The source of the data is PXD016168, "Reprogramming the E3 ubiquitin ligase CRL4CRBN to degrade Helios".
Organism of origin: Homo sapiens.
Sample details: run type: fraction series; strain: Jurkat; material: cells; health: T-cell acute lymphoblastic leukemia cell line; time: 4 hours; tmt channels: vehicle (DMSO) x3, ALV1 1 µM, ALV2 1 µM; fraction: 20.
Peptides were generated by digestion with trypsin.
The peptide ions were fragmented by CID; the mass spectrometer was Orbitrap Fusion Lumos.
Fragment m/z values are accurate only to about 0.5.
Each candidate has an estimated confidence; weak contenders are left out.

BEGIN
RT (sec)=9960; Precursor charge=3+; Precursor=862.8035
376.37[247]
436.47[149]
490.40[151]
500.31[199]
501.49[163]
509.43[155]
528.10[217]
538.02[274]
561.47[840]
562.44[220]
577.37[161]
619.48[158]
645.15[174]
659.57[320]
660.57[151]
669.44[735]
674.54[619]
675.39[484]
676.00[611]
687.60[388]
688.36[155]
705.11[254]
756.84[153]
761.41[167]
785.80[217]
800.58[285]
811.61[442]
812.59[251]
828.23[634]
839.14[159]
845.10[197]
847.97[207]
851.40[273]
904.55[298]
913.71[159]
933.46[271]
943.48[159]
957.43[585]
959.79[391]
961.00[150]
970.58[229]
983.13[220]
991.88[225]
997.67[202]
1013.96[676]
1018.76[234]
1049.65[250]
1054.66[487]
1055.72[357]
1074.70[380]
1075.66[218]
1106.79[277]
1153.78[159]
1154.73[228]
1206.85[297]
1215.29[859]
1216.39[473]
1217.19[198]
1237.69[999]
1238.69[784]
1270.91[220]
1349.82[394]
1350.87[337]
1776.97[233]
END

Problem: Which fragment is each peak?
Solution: y1 +K[+229.1629] = 376.37 | y2 +N = 490.40 | y3 +A = 561.47 | y4 +I = 674.54 | y5 +H = 811.61 | y6 +W = 997.67 | y7 +G = 1054.66 | y7 2+ = 528.10 | y8 +V = 1153.78 | y8 2+ = 577.37 | y10 +PV = 1349.82 | y11 2+ +Y = 756.84 | y12 2+ +G = 785.80 | b7 = 904.55 | b8 2+ +L = 509.43 | b9 +G = 1074.70 | b9 2+ = 538.02 | b10 +Y = 1237.69 | b10 2+ = 619.48 | b16 2+ = 957.43 | b17 2+ +I = 1013.96 | y3 13C = 562.44 | y5 13C = 812.59 | y7 13C = 1055.72 | b9 13C = 1075.66 | b10 13C = 1238.69 | y10 13C = 1350.87

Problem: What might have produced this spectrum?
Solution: [+229.1629]-EGAMSAQLGYPVVGWHIANK[+229.1629]
Chance of being right: 99%
Runners-up: none close

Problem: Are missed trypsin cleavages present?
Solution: Zero.